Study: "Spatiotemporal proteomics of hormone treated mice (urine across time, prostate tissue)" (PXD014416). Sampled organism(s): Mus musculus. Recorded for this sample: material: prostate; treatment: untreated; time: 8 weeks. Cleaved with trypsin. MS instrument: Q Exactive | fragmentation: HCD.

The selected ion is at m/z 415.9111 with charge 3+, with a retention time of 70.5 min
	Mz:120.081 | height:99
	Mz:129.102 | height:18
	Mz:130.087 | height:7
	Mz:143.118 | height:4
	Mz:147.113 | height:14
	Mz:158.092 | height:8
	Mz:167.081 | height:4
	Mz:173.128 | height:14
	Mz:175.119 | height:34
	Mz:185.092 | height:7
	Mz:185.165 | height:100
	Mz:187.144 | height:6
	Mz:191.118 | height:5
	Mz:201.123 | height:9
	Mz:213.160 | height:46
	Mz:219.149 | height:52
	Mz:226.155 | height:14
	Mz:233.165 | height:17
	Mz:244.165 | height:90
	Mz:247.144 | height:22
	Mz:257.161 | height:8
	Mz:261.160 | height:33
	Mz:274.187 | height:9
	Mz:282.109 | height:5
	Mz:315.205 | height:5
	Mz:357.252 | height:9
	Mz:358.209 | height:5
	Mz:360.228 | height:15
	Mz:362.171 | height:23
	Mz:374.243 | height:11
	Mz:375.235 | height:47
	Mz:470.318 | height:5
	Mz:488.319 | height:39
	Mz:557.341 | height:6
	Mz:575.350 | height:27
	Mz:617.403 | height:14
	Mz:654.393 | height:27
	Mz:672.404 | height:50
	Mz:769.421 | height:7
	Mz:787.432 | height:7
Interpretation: IVFVDPSLTVR
Match probability: 0.99
PTMs: none | Monoisotopic mass: 1244.7129 Da | Mass error: -1.1 ppm | Explained intensity: 72% | Protein: Anterior gradient protein 2 homolog (Agr2, O88312) | Precursor neutral mass: 1244.711 Da | Order taken from the database: I1-V2
Matched peaks:
120.081  imm(F)
158.092  y1-NH3
167.081  PS-H2O internal
173.128  SL-CO internal
175.119  y1
185.092  PS internal
185.165  a2
201.123  SL internal
213.160  b2
219.149  VF-CO internal
247.144  VF internal
257.161  y2-NH3
274.187  y2
358.209  y3-NH3
360.228  b3
362.171  FVD internal
375.235  y3
488.319  y4
557.341  y5-H2O
575.350  y5
654.393  y6-H2O
672.404  y6
769.421  y7-H2O
787.432  y7